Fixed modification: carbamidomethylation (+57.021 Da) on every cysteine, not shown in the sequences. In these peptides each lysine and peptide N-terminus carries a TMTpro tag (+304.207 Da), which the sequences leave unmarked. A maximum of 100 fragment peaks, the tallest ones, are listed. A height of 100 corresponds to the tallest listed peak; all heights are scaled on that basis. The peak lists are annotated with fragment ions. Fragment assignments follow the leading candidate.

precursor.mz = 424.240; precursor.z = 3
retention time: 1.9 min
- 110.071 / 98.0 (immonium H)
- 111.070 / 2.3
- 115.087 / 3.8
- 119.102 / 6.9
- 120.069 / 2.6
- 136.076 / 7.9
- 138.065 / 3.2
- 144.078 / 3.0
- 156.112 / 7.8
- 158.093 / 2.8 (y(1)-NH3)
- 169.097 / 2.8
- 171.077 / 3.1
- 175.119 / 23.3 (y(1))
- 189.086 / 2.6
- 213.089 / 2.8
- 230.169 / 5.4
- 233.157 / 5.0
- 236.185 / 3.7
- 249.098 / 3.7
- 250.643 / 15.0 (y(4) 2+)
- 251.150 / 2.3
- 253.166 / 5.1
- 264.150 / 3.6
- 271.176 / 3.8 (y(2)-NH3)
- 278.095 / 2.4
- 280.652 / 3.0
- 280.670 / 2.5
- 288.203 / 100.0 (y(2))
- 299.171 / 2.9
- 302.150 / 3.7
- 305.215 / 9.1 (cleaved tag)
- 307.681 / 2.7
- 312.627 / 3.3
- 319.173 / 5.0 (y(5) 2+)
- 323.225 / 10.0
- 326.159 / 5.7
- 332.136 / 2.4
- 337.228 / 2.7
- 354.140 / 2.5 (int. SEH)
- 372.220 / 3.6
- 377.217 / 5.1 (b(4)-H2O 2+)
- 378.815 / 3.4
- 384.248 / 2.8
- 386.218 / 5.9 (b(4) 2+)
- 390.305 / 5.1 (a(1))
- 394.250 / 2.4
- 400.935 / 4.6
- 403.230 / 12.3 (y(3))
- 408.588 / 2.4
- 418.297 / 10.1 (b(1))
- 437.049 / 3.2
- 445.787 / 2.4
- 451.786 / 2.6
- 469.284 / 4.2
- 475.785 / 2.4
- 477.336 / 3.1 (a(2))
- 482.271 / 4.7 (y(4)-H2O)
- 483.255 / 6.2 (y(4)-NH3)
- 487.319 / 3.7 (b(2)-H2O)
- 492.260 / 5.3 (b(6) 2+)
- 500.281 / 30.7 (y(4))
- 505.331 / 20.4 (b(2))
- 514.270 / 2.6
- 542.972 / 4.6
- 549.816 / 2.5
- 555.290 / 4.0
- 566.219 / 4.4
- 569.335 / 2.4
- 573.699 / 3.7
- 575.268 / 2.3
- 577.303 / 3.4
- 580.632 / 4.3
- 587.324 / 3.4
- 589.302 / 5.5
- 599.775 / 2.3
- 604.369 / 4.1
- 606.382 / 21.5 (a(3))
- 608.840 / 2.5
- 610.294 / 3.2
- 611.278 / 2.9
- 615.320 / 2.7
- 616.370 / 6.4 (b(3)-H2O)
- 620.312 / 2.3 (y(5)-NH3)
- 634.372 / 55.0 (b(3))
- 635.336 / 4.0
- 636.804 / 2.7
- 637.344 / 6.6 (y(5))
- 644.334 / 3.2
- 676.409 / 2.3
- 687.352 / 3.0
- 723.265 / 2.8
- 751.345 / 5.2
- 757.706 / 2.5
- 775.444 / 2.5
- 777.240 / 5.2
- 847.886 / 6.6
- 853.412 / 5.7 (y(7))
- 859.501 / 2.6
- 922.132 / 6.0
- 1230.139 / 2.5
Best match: LSEHPDIR (near certain)
Modifications: only the fixed ones
Chemical formula: C49[13C]7H92N14[15N]2O17
Intensity explained: 64%
Bonds covered: 7 of 7
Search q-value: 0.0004
From protein: Mitochondrial 10-formyltetrahydrofolate dehydrogenase (ALDH1L2, Q3SY69)
Residues: 658-665
Organism: Homo sapiens
Measured neutral mass: 1269.698 Da

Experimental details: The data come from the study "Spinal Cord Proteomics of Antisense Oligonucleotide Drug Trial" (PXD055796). Species: Homo sapiens. Conditions of this sample: run type: fraction series; material: spinal cord tissue; extract: high-pH reversed-phase peptide fraction; fraction: 55. Protease: trypsin. The instrument was Orbitrap Astral, and the fragmentation method was HCD.